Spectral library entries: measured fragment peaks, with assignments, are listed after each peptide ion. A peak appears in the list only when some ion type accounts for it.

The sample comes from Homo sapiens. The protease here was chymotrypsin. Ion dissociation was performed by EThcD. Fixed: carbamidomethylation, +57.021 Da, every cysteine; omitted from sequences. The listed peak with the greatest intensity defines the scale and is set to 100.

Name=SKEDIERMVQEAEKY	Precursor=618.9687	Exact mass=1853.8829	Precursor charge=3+
* [294.158,31.0] z2
* [362.204,48.6] c3
* [423.201,33.0] z3
* [494.238,44.2] z4
* [590.317,30.9] c5
* [623.281,45.3] z5
* [719.358,72.9] c6
* [751.339,28.4] z6
* [845.928,100.0] c14^2
* [875.462,35.8] c7
* [876.426,84.3] z14^2
* [981.452,21.8] z8
* [1105.569,37.6] c9
* [1137.552,59.9] z9
* [1233.630,57.8] c10
* [1266.593,18.5] z10
* [1362.670,60.6] c11
* [1433.709,51.4] c12
* [1494.705,25.1] z12
* [1495.712,50.7] z12+H
* [1562.752,46.6] c13
* [1623.749,16.4] z13
* [1624.756,54.3] z13+H
* [1752.853,64.6] z14+H
Confidence: 0.99

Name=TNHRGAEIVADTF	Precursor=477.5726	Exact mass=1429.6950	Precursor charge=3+
* [166.087,34.7] y1
* [249.127,28.2] y2-H2O
* [370.184,75.7] c3
* [471.570,73.9] prec-H2O^3
* [498.274,19.5] c9^2
* [526.286,14.0] c4
* [533.792,37.1] c10^2
* [582.794,22.5] b11^2
* [583.304,28.0] c5
* [591.306,76.0] c11^2
* [624.312,10.7] b12-H2O^2
* [633.317,100.0] b12^2
* [641.830,96.7] c12^2
* [654.345,39.0] c6
* [657.323,23.3] z12^2
* [778.376,16.8] z7
* [783.388,27.5] c7
* [849.413,16.7] z8
* [896.470,22.5] c8
* [922.454,29.6] y9
* [995.540,38.7] c9
* [1062.536,79.9] z10
* [1066.577,29.5] c10
* [1181.604,11.2] c11
* [1199.595,29.2] z11
* [1200.600,31.1] z11+H
* [1314.645,12.9] z12+H
Confidence: 0.99